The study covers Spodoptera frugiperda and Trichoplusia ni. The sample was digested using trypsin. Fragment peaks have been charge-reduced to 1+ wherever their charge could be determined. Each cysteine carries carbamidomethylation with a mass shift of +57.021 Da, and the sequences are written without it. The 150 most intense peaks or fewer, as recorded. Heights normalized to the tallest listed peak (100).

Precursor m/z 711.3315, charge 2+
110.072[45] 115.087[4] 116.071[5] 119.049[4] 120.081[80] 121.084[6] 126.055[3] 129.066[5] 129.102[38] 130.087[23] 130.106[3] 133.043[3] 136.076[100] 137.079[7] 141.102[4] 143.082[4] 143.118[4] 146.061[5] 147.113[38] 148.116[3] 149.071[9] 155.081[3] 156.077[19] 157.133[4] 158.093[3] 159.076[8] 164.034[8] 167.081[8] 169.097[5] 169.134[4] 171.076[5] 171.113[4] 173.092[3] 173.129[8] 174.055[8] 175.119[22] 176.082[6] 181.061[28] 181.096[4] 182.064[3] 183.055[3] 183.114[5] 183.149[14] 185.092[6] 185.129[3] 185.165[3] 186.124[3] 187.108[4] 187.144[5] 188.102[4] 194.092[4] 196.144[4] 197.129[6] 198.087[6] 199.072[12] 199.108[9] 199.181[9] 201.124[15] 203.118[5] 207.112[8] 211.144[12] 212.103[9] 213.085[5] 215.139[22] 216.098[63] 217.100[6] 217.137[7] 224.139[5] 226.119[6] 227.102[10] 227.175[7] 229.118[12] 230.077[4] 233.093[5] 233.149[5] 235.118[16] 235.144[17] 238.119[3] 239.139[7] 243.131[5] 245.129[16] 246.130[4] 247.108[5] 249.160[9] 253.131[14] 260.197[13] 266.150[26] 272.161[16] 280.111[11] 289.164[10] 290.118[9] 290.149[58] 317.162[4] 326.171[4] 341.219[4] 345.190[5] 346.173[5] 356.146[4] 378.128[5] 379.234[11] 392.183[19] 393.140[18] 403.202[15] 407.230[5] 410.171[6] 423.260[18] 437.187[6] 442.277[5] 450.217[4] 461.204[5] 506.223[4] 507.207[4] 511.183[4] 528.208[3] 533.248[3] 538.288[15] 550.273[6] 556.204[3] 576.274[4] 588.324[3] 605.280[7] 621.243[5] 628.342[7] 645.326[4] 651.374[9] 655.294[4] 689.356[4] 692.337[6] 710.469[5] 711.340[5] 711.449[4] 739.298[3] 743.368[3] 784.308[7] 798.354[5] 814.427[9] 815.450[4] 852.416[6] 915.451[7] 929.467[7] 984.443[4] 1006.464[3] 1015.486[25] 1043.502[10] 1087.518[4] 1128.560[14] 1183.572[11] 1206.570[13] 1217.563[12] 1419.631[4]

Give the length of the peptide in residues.
11 residues.

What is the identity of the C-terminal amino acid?
Lysine [K].

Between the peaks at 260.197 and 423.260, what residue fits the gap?
The distance between the peaks is 163.063, which fits the residue mass of tyrosine (Y), 163.063.

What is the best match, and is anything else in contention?
SQYNDYLDYIK - very strong

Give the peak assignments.
129.10,y1-18
130.09,y1-17
130.11,y1-18 iso1
136.08,imm(Y)
137.08,imm(Y) iso1
147.11,y1
148.12,y1 iso1
188.10,a2
198.09,b2-18
199.07,b2-17
216.10,b2
217.10,b2 iso1
260.20,y2
392.18,internal-DYL
393.14,internal-YND
423.26,y3
506.22,internal-NDYL
507.21,internal-DYLD
538.29,y4
556.20,internal-YNDY
651.37,y5
929.47,y7
1043.50,y8
1206.57,y9

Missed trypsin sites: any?
No missed sites.

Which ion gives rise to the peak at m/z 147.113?
m/z 147.113: y1, the last residue (K), charge 1+.

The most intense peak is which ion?
For m/z 136.076, the assignment is imm(Y): the immonium ion of tyrosine.